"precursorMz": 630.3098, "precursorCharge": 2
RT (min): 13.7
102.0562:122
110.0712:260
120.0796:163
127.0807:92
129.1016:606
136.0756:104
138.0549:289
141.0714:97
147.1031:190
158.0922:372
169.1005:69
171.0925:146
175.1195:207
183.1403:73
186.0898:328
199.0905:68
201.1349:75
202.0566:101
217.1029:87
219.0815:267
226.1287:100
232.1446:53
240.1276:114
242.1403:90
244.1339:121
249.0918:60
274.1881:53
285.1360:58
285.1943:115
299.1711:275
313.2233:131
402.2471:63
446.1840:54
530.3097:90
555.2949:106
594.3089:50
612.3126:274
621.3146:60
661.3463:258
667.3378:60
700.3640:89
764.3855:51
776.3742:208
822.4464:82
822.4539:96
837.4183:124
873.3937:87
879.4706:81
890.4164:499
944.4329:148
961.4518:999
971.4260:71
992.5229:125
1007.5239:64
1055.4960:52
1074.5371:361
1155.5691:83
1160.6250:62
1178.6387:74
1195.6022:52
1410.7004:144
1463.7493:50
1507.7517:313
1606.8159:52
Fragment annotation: 175.1195 = y1 +R, 274.1881 = y2 +V, 402.2471 = y3 +Q, 530.3097 = y4 +Q, 661.3463 = y5 +M, 776.3742 = y6 +D, 890.4164 = y7 +N, 961.4518 = y8 +A, 1074.5371 = y9 +L, 186.0898 = b2 +NA, 299.1711 = b3 +L, 873.3937 = y7-NH3, 944.4329 = y8-NH3, 158.0922 = a2
Peptide candidates: {"NALANDMQQVR": 0.99}
Formula: C50H86N18O18S
Calculated monoisotopic mass: 1258.6088 Da
Backbone bonds with an ion: 9 of 10
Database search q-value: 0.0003

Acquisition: The protease here was trypsin.